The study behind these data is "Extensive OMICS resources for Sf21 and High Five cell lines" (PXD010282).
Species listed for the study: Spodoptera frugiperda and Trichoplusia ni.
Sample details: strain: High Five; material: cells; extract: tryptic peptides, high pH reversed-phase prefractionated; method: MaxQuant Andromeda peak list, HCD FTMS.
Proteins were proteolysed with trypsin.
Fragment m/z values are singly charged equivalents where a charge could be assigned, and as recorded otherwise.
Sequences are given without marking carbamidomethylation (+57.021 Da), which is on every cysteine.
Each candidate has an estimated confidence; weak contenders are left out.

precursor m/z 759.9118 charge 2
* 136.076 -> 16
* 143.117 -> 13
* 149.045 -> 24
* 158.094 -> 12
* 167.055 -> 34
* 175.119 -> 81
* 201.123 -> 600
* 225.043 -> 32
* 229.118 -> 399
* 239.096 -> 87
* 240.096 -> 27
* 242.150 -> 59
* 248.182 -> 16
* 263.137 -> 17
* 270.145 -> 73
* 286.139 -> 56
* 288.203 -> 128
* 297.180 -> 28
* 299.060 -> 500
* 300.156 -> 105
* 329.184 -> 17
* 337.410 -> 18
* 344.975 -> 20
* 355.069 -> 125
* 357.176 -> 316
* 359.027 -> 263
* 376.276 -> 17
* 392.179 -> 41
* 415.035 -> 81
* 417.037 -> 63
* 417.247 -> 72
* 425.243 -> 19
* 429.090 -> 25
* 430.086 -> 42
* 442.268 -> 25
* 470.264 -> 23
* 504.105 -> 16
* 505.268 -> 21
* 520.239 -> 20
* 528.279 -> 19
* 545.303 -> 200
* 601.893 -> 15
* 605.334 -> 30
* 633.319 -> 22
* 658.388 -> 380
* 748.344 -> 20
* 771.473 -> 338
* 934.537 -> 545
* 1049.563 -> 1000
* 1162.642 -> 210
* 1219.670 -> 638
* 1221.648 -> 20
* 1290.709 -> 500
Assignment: DIAGLDYLIQELR
Chance of being right: 0.99
PTMs: none
Intensity explained: 78%
Bonds covered: 11 of 12
Protein: ATPase family AAA domain-containing protein 1-like isoform X1 (LOC113497783, A0A7E5VYV5)
Residues: 99-111
Measured neutral mass: 1517.809 Da
Ions assigned: 136.076 is imm. Y, 158.094 is y1-NH3, 175.119 is y1, 201.123 is a2, 229.118 is b2, 242.150 is IQ internal, 286.139 is GLD internal, 288.203 is y2, 300.156 is b3, 329.184 is a4, 357.176 is b4, 392.179 is LDY internal, 417.247 is y3, 442.268 is a5, 470.264 is b5, 505.268 is LDYL internal, 528.279 is y4-NH3, 545.303 is y4, 658.388 is y5, 748.344 is b7, 771.473 is y6, 934.537 is y7, 1049.563 is y8, 1162.642 is y9, 1219.670 is y10, 1290.709 is y11